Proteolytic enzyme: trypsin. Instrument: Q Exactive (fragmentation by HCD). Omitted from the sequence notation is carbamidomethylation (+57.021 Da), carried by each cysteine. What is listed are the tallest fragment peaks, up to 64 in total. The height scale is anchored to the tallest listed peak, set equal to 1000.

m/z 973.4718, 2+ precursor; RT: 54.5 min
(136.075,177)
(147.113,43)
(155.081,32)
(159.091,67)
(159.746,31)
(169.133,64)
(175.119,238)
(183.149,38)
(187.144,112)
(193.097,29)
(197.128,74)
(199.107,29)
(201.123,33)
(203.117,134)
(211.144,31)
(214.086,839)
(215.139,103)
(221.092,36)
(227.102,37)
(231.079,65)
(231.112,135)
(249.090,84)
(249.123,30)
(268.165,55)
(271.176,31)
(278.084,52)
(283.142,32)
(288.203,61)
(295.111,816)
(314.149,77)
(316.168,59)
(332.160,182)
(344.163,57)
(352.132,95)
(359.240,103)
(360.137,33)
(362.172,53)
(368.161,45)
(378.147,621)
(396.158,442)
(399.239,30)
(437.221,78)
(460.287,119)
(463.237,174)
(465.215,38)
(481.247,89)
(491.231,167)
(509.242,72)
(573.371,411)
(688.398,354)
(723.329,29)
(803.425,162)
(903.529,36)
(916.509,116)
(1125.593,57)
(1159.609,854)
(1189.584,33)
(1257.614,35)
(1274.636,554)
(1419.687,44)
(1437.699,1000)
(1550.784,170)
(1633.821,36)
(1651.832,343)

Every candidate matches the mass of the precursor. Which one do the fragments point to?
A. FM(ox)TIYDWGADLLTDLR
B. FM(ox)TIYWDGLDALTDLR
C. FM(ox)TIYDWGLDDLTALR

Which one? C, FM(ox)TIYDWGLDDLTALR. Matching b and y ions: 11 for A, 12 for B and 16 for C.

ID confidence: confident
Marked peaks:
- y1, 175.119
- y2, 288.203
- y3, 359.240
- y4, 460.287
- y5, 573.371
- y6, 688.398
- y7, 803.425
- y8, 916.509
- y10, 1159.609
- y11, 1274.636
- y12, 1437.699
- y13, 1550.784
- y14, 1651.832
- b2, 295.111
- b3, 396.158
- b4, 509.242
- y2-NH3, 271.176
- y11-NH3, 1257.614
- y12-H2O, 1419.687
- y14-H2O, 1633.821
- b2-CH4SO, 231.112
- b3-CH4SO, 332.160
- b3-H2O, 378.147
- b4-H2O, 491.231
- b6-CH4SO, 723.329
- a3, 368.161
- a4, 481.247
- TI-CO internal, 187.144
- TI-H2O internal, 197.128
- TI internal, 215.139
- M(ox)T-H2O internal, 231.079
- M(ox)T internal, 249.090
- M(ox)TI-H2O internal, 344.163
- M(ox)TI internal, 362.172
- Y immonium, 136.075
- W immonium, 159.091